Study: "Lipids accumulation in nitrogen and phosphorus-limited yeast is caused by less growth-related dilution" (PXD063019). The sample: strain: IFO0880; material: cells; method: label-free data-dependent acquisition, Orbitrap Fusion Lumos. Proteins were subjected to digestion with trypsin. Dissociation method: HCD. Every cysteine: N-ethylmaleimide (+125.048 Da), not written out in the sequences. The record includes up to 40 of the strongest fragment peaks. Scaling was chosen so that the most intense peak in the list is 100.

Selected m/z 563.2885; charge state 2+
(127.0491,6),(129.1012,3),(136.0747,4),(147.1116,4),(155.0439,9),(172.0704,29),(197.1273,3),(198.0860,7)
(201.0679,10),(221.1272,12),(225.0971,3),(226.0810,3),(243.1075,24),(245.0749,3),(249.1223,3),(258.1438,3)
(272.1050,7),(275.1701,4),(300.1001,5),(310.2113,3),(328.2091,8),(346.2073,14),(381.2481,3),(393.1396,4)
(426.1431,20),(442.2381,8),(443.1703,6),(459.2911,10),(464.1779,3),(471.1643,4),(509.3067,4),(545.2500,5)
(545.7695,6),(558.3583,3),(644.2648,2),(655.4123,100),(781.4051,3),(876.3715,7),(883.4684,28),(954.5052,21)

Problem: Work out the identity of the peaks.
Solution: 147.1116: y1 +K; 275.1701: y2 +Q; 346.2073: y3 +A; 459.2911: y4 +I; 558.3583: y5 +V; 655.4123: y6 +P; 328.2091: y6²⁺; 883.4684: y7 +C; 442.2381: y7²⁺; 954.5052: y8 +A; 172.0704: b2 +GN; 243.1075: b3 +A; 471.1643: b4 +C; 129.1012: y1-H2O; 258.1438: y2-NH3; 155.0439: b2-NH3; 225.0971: b3-H2O; 226.0810: b3-NH3; 443.1703: a4; 197.1273: internal PV; 272.1050: internal AC-CO; 300.1001: internal AC; 310.2113: internal PVI; 381.2481: internal PVIA; 509.3067: internal PVIAQ

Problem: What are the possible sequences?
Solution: GNACPVIAQK, near certain, 99%

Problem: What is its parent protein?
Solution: Fatty acid synthase subunit alpha (FAS1, A0A2Z6EZ44, Rhodotorula toruloides), residues 2620 to 2629; it is shared, with other genes numbering 2.